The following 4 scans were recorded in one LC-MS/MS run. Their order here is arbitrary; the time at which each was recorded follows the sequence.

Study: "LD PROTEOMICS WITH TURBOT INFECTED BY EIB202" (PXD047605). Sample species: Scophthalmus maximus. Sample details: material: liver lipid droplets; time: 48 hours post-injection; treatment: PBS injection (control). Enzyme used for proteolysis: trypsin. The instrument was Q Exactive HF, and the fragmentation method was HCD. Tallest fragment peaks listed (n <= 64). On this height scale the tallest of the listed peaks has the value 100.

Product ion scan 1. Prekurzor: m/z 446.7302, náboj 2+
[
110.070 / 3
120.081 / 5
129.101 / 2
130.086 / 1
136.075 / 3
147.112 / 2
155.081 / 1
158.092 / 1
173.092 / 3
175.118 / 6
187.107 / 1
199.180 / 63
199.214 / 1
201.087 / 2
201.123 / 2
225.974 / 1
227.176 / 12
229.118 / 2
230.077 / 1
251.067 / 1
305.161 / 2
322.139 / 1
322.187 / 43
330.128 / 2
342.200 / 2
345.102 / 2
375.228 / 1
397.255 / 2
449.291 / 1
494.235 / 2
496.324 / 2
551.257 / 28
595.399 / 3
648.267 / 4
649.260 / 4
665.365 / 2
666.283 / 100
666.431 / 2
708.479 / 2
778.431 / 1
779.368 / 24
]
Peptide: LLDGGDFR - 99%
Fragment ions: 120.081 = imm(F); 158.092 = y1-NH3; 175.118 = y1; 199.180 = a2; 201.123 = internal-LD-CO; 227.176 = b2; 229.118 = internal-LD; 230.077 = internal-DGG; 305.161 = y2-NH3; 322.187 = y2; 342.200 = b3; 345.102 = internal-DGGD; 494.235 = y4; 551.257 = y5; 648.267 = y6-H2O; 649.260 = y6-NH3; 666.283 = y6; 779.368 = y7
Recorded at 40.3 min

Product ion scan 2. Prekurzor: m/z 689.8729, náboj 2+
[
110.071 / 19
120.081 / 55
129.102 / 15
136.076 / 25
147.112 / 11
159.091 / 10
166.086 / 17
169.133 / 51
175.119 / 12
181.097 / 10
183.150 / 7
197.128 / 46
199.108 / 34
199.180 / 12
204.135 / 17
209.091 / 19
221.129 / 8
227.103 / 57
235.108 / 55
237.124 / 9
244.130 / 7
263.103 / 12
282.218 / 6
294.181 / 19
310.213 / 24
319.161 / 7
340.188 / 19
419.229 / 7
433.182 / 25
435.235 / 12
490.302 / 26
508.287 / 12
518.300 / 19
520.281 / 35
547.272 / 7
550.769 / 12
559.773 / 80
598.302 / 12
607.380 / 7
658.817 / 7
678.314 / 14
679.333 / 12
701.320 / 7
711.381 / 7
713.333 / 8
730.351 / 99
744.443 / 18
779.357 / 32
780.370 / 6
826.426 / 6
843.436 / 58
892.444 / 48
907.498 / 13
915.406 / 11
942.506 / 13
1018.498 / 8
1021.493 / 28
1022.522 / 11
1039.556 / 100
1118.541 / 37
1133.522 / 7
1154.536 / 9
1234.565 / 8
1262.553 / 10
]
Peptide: EPIPVLPTVHYN - 99%
Fragment ions: 110.071 = imm(H); 136.076 = imm(Y); 199.108 = a2; 209.091 = b2-H2O; 227.103 = b2; 310.213 = internal-IPV; 340.188 = b3; 419.229 = b4-H2O; 433.182 = y3; 435.235 = internal-PTVH; 518.300 = b5-H2O; 520.281 = y9(2+); 598.302 = internal-PTVHY; 607.380 = internal-PVLPTV; 730.351 = y6; 843.436 = y7; 942.506 = y8; 1022.522 = y9-NH3; 1039.556 = y9
Recorded at 52.2 min

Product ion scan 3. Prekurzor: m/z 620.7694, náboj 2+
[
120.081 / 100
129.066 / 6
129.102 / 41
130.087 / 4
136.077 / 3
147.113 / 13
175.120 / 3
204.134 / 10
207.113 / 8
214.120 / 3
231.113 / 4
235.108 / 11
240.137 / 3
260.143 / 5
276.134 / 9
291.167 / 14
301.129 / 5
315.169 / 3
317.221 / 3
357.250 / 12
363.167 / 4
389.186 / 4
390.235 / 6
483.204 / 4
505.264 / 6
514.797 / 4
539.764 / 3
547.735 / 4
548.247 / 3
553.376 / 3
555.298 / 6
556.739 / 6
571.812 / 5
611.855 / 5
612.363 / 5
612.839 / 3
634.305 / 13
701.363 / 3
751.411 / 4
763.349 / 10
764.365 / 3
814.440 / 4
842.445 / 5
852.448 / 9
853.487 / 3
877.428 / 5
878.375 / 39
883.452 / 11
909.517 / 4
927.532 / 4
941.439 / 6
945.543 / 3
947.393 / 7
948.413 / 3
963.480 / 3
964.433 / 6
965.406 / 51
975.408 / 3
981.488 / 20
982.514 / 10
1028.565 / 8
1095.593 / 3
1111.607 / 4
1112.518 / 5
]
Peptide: GAFSN(deam)EEDVSGK - 99%
Fragment ions: 120.081 = imm(F); 129.066 = b2; 129.102 = y1-H2O; 130.087 = y1-NH3; 147.113 = y1; 204.134 = y2; 207.113 = internal-FS-CO; 235.108 = internal-FS; 276.134 = b3; 291.167 = y3; 363.167 = b4; 390.235 = y4; 483.204 = y9(2+); 505.264 = y5; 547.735 = y10-H2O(2+); 556.739 = y10(2+); 634.305 = y6; 763.349 = y7; 878.375 = y8; 947.393 = y9-H2O; 965.406 = y9
Recorded at 11.1 min

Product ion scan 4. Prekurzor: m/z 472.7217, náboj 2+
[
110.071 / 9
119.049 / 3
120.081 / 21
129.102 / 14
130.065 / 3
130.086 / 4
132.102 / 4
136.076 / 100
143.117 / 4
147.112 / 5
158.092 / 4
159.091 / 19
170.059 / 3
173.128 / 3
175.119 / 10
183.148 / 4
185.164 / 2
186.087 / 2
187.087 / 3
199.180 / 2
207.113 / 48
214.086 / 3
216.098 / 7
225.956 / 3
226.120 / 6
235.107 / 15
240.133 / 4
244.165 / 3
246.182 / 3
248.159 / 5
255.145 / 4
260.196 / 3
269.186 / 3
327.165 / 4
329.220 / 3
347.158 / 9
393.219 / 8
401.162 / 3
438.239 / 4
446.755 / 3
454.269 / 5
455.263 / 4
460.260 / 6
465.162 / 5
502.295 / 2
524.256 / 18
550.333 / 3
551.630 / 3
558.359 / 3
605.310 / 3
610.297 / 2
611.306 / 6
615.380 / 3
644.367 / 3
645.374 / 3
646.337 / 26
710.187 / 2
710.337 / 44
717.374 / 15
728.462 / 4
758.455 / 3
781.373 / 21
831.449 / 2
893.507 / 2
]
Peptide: YAWMM(ox)VK - 95%
Fragment ions: 129.102 = y1-H2O; 130.086 = y1-NH3; 136.076 = imm(Y); 147.112 = y1; 159.091 = imm(W); 207.113 = a2; 235.107 = b2; 246.182 = y2; 329.220 = y3-CH4SO; 347.158 = y5-NH3(2+); 393.219 = y3; 460.260 = y4-CH4SO; 465.162 = internal-WMM(ox); 524.256 = y4; 646.337 = y5-CH4SO; 710.337 = y5; 717.374 = y6-CH4SO; 781.373 = y6
Recorded at 29.6 min